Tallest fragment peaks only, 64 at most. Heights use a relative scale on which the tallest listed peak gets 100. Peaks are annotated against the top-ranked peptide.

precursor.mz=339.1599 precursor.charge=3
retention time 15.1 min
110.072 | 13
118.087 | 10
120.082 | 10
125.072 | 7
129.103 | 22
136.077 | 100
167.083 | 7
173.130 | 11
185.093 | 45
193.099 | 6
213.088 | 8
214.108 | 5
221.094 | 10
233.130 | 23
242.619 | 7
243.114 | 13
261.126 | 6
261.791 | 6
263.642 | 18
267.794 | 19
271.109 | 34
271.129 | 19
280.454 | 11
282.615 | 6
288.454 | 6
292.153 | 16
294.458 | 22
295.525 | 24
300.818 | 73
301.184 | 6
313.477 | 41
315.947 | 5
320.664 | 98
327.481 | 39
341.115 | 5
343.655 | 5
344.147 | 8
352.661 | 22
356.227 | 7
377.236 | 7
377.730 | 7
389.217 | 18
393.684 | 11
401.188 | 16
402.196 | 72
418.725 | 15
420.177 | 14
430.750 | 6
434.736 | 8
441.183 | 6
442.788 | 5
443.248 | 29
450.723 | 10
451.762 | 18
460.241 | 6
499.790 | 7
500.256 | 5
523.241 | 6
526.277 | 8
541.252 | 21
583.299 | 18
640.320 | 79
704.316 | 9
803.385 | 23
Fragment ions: 110.072 imm H, 118.087 y1, 136.077 imm Y, 185.093 a2, 193.099 internal YG-CO, 213.088 b2, 221.094 internal YG, 233.130 internal PY-CO, 261.126 internal PY, 263.642 y4^2, 292.153 y5^2, 300.818 y8^3, 320.664 y6^2, 389.217 y3, 393.684 y7-NH3^2, 402.196 y7^2, 441.183 b8-NH3^2, 450.723 y8^2, 526.277 y4, 583.299 y5, 640.320 y6, 803.385 y7
Peptide call: DPYGGHRDV
Probability correct: 99%
Modified residues: none; Molecular formula: C43H62N14O15; Calculated mass: 1014.4519 Da; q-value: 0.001; Source protein: Mediator of RNA polymerase II transcription subunit 13-like (MED13L, Q71F56); Position in protein: 1410-1418; Order not shown by the fragments: R7-D8

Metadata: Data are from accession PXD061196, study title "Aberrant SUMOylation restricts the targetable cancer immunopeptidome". Organism: Homo sapiens. The study asks how aberrant SUMOylation shapes the HLA class-I immunopeptidome of lymphoma and other cancer cells. A panel of lymphoma cell lines was profiled by HLA-I ligandomics, and selected lines were treated with the SUMOylation inhibitor subasumstat (TAK-981), IFN-gamma or both. This deposit holds a single HLA class-I ligand run from one untreated panel cell line. Conditions of this sample: strain: Karpas-1106P; material: cells (cell line); health: primary mediastinal large B-cell lymphoma; extract: HLA class-I bound peptides (W6/32 immunopurification). Which protease was used? None; the peptides were measured undigested. Peptides were fragmented with HCD and the spectra were recorded on Q Exactive.